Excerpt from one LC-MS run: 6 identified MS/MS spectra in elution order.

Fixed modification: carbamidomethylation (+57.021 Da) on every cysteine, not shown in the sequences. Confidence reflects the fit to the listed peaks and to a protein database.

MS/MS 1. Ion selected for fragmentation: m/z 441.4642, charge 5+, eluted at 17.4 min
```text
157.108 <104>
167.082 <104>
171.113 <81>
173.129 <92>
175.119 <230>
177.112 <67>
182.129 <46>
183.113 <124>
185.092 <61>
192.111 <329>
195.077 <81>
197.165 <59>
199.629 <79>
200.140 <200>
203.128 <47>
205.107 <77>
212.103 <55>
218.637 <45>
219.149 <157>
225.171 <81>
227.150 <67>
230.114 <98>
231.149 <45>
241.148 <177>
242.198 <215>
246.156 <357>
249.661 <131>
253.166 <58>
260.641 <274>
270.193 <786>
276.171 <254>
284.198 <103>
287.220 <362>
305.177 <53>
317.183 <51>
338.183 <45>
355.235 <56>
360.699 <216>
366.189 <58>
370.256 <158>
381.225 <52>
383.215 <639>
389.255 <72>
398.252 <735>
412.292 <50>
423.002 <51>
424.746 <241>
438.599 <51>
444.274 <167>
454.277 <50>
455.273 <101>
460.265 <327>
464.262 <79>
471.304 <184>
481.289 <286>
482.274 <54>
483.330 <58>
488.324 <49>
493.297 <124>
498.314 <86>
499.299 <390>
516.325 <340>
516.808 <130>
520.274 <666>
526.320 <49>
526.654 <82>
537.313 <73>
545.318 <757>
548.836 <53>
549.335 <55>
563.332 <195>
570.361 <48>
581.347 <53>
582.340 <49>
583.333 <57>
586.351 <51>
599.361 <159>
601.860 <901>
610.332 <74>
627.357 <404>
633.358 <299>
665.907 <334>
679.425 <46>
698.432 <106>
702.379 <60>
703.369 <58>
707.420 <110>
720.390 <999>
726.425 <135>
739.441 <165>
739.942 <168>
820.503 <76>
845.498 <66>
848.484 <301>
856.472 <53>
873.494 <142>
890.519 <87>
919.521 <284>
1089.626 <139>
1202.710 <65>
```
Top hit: RLQTQVFKLGLAKSIHHAR
Confidence: near certain, 99%
Modifications: none; Elemental formula: C99H167N33O24; Calculated mass: 2202.2862 Da; Mass error: -0.7 ppm; Stretches of unproven order: R1-L2
What each peak is:
mz,ion
157.108,y1-H2O
171.113,LG internal
175.119,y1
192.111,y3++
199.629,b3++
200.140,AK internal
212.103,QT-H2O internal
230.114,QT internal
241.148,b4-H2O++
242.198,a2
246.156,y2
253.166,b2-NH3
260.641,y4++
270.193,b2
276.171,FK internal
284.198,LGL internal
305.177,b5-H2O++
317.183,y5++
338.183,SIH internal
355.235,LGLA internal
360.699,y6++
366.189,y3-NH3
370.256,a3
381.225,b3-NH3
383.215,y3
389.255,FKL internal
398.252,b3
412.292,KLGL internal
424.746,y7++
444.274,y12+++
460.265,y8++
471.304,a4
481.289,b4-H2O
482.274,b4-NH3
488.324,VFKL internal
493.297,y13+++
499.299,b4
516.808,y9++
520.274,y4
526.320,y14+++
526.654,y14+++ iso1
545.318,y10++
548.836,b9-H2O++
549.335,b9-H2O++ iso1
586.351,b10++
599.361,a5
601.860,y11++
610.332,b5-NH3
627.357,b5
633.358,y5
665.907,y12++
698.432,a6
702.379,y6-H2O
703.369,y6-NH3
720.390,y6
726.425,b6
739.441,y13++
739.942,y13++ iso1
845.498,a7
848.484,y7
856.472,b7-NH3
873.494,b7
919.521,y8
1089.626,y10
1202.710,y11

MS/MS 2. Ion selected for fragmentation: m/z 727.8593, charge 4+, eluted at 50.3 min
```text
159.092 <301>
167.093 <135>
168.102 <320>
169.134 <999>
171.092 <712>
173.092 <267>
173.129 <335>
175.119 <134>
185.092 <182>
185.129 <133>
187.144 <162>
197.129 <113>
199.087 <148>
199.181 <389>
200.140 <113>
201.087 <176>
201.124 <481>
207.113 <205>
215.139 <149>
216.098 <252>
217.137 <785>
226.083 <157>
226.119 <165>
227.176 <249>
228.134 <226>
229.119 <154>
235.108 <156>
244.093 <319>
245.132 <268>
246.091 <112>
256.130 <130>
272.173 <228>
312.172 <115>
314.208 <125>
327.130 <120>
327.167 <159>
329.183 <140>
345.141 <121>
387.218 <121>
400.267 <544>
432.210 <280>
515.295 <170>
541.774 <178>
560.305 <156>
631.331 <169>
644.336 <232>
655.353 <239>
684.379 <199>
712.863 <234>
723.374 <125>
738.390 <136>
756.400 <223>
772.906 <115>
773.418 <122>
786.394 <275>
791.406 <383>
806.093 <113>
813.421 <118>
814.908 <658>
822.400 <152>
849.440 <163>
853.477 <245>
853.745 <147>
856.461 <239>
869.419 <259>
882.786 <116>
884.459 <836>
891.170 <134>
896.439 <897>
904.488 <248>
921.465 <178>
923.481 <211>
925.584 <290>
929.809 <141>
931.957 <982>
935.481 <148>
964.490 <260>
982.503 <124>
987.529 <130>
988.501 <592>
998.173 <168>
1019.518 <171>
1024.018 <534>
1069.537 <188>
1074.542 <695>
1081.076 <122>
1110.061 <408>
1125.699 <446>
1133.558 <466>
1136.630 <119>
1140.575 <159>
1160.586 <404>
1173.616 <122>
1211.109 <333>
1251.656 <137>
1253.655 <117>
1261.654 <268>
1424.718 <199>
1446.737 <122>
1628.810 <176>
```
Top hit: LMNETTATALAYGFYKNDLFEDKPR
Confidence: near certain, 99%
Modifications: none; Elemental formula: C131H198N32O41S; Calculated mass: 2907.4113 Da; Mass error: -1.1 ppm; Stretches of unproven order: L1-M2, N3-E4
What each peak is:
mz,ion
173.092,TA internal
175.119,y1
185.129,AL internal
201.124,DL-CO internal
207.113,AY-CO internal
216.098,NE-CO internal
217.137,a2
226.083,NE-H2O internal
229.119,DL internal
235.108,AY internal
244.093,NE internal
245.132,b2
246.091,MN internal
272.173,y2
327.130,NET-H2O internal
345.141,NET internal
400.267,y3
515.295,y4
631.331,y10++
644.336,y5
712.863,y11++
786.394,y12++
791.406,y6
814.908,y13++
896.439,y14++
904.488,y7
931.957,y15++
988.501,y16++
1019.518,y8
1024.018,y17++
1074.542,y18++
1110.061,y19++
1133.558,y9
1160.586,y20++
1211.109,y21++
1261.654,y10
1424.718,y11
1628.810,y13

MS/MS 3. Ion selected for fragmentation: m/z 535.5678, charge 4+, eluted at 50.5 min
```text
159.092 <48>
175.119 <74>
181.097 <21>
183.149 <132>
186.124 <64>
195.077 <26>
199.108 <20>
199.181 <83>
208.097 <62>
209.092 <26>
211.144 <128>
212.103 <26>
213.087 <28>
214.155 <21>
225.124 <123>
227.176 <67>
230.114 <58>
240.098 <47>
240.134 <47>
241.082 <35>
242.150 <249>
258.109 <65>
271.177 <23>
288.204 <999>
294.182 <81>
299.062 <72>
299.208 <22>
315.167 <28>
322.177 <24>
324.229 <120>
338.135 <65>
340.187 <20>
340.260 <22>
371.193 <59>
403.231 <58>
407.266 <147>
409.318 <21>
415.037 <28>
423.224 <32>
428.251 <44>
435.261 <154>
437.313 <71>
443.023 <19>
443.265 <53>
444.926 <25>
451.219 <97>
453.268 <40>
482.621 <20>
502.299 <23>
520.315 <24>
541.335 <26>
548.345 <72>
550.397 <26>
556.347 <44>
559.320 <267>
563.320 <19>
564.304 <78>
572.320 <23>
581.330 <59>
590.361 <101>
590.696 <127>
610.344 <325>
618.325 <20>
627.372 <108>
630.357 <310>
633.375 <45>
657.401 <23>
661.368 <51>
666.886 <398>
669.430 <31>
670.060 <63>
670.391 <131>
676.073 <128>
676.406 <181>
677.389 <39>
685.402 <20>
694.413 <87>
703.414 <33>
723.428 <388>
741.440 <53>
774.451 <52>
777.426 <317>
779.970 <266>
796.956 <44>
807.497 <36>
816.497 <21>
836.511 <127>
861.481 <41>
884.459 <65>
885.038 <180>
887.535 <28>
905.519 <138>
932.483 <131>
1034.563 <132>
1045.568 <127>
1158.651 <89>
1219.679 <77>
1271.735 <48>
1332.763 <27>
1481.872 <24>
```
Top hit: LQEPLLLLGKEKFAGVDIR
Confidence: near certain, 99%
Modifications: none; Elemental formula: C99H167N25O27; Calculated mass: 2138.2463 Da; Mass error: -2.0 ppm; Stretches of unproven order: L1-Q2, G9-K10
What each peak is:
mz,ion
175.119,y1
183.149,PL-CO internal
186.124,GK internal
199.181,LL-CO internal
211.144,PL internal
214.155,a2
225.124,b2-NH3
227.176,LL internal
230.114,QE-CO internal
240.098,QE-H2O internal
242.150,b2
258.109,QE internal
271.177,y2-NH3
288.204,y2
299.208,LGK internal
315.167,GKE internal
322.177,EPL-H2O internal
324.229,PLL internal
340.187,EPL internal
340.260,LLL internal
371.193,b3
403.231,y3
428.251,LGKE internal
437.313,PLLL internal
443.023,y16++++
443.265,GKEK internal
444.926,y12+++
451.219,b4-NH3
453.268,y8++
482.621,y13+++
502.299,y4
520.315,y14+++
550.397,PLLLL internal
559.320,y5
563.320,b5-H2O
564.304,b5-NH3
581.330,b5
590.361,y16+++
590.696,y16+++ iso1
610.344,y11++
630.357,y6
633.375,y17+++
666.886,y12++
676.406,b6-H2O
677.389,b6-NH3
694.413,b6
723.428,y13++
777.426,y7
779.970,y14++
807.497,b7
836.511,y15++
885.038,y16++
905.519,y8
1034.563,y9
1219.679,y11
1332.763,y12

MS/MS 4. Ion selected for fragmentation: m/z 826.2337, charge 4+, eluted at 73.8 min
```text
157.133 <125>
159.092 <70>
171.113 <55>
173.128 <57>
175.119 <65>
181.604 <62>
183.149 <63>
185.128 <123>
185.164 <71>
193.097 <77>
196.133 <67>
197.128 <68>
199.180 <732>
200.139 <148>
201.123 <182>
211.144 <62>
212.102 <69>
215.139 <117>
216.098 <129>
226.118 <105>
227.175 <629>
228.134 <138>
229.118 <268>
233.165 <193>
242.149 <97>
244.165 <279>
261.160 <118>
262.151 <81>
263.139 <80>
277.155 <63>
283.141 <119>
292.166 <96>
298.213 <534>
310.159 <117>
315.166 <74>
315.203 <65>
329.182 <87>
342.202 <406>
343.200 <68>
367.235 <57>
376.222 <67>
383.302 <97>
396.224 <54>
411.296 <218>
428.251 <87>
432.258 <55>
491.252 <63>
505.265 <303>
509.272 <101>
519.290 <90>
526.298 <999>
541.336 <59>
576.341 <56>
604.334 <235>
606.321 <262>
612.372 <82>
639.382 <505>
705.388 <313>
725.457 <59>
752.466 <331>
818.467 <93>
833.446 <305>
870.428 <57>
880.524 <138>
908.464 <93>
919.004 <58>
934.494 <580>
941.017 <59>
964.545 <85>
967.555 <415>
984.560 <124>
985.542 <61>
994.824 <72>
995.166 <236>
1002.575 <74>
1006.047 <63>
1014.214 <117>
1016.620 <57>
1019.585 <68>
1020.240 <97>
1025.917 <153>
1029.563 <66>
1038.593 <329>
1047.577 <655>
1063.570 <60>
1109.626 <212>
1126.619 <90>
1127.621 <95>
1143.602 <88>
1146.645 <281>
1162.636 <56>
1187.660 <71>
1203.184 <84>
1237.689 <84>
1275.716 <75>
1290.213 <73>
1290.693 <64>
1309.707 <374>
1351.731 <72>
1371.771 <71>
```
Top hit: LLAILSLNIVKSVDKETLNQAASQLLPNAPK
Confidence: near certain, 99%
Modifications: none; Elemental formula: C148H257N39O45; Calculated mass: 3300.9021 Da; Mass error: +1.1 ppm; Stretches of unproven order: L5-V10, K11-L18, P27-N28, P30-K31
What each peak is:
mz,ion
199.180,a2
227.175,b2
244.165,y2
283.141,PNA internal
298.213,b3
315.166,SLN internal
315.203,y3
329.182,TLN internal
383.302,a4
396.224,LPNA internal
411.296,b4
428.251,LSLN internal
509.272,y5-NH3
526.298,y5
639.382,y6
752.466,y7
880.524,y8
964.545,y27+++
967.555,y9
1025.917,y29+++
1038.593,y10
1109.626,y11
1126.619,y21++
1203.184,b23-NH3++
1237.689,y12
1275.716,b24++
1351.731,y13
Probably co-isolated: DLIYVLTQVSSAVSR, 2+, precursor 825.96. Ions: y1 175.119, b2 229.118, y2 262.151, b3 342.202, y4 432.258, b4 505.265, y5 519.290, b5 604.334, y6 606.321, y7 705.388, b7 818.467, y8 833.446, y9 934.494, y10 1047.577, y11 1146.645, b12 1290.693, y12 1309.707

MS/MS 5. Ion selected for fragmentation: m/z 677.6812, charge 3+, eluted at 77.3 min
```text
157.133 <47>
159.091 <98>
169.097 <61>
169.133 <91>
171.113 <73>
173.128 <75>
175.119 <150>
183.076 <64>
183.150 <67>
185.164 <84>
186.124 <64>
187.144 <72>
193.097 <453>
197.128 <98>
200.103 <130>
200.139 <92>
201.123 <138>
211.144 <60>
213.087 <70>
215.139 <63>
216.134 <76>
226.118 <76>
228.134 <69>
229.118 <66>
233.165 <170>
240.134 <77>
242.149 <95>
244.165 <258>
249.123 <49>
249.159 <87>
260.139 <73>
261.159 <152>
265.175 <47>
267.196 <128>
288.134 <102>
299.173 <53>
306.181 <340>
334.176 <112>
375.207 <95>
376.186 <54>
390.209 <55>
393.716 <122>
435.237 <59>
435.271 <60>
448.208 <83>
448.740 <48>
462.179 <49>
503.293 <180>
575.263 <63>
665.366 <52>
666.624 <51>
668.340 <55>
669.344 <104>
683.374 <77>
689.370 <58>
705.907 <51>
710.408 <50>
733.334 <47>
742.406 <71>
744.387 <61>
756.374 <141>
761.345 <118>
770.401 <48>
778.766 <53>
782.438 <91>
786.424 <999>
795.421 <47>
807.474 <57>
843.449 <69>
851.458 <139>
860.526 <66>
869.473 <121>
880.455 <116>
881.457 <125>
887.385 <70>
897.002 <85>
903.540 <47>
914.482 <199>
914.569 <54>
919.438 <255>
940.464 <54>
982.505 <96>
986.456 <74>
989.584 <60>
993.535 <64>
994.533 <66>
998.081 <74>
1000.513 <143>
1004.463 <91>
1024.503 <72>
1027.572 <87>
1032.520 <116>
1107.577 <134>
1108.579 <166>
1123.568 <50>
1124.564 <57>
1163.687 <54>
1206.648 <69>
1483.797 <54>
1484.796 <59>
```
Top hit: AGWM[Oxidation]LWGSVIQPWLSQR
Confidence: near certain, 99%
Modifications: oxidation on M4; Elemental formula: C95H139N25O23S; Calculated mass: 2030.0196 Da; Mass error: +1.0 ppm; Stretches of unproven order: A1-M4, G7-V9, S15-Q16
What each peak is:
mz,ion
159.091,immonium W
175.119,y1
390.209,y3
393.716,y6++
448.740,y7-H2O++
462.179,b4
503.293,y4
575.263,b5
689.370,y5
761.345,b6
786.424,y6
887.385,b8-H2O
914.482,y7
940.464,b9-CH4SO
986.456,b9-H2O
1004.463,b9
1027.572,y8

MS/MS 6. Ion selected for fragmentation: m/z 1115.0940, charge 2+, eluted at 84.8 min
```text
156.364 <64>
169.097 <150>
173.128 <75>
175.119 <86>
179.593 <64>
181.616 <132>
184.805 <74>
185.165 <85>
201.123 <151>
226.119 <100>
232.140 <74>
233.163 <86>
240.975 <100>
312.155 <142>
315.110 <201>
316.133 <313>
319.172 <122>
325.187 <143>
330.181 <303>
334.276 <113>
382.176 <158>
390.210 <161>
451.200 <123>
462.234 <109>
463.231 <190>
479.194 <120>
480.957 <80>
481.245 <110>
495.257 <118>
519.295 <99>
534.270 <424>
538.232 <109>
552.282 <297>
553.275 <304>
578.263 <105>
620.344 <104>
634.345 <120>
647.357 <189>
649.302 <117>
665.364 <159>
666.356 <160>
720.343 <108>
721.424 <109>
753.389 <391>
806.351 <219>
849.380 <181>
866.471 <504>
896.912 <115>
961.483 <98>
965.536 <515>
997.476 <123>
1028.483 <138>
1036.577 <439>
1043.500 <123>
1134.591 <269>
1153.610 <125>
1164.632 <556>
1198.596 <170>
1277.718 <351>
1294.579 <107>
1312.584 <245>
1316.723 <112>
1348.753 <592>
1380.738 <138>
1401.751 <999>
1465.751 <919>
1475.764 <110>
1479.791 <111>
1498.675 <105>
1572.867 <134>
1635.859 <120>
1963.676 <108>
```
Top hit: LSFFVAVPAVGLCM[Oxidation]LNAYLK
Confidence: very likely, 90%
Modifications: oxidation on M14; Elemental formula: C105H165N23O26S2; Calculated mass: 2228.1738 Da; Mass error: -0.1 ppm; Stretches of unproven order: L1-S2, P8-V10, G11-L12, C13-M14, L15-K20
What each peak is:
mz,ion
173.128,a2
201.123,b2
330.181,b3-H2O
495.257,b4
647.357,b6-H2O
665.364,b6
721.424,y6
1028.483,y8
1134.591,y10-CH4SO
1198.596,y10
1401.751,y13-CH4SO
1465.751,y13
1635.859,y15

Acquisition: The sample was obtained from Drosophila melanogaster. Sample conditions: material: ovary; genotype: transgenic Zucchini-TurboID; treatment: bait: Zucchini-TurboID; extract: streptavidin-enriched biotinylated peptides. Peptides were generated by digestion with trypsin. Acquisition details: instrument Orbitrap Eclipse, fragmentation HCD.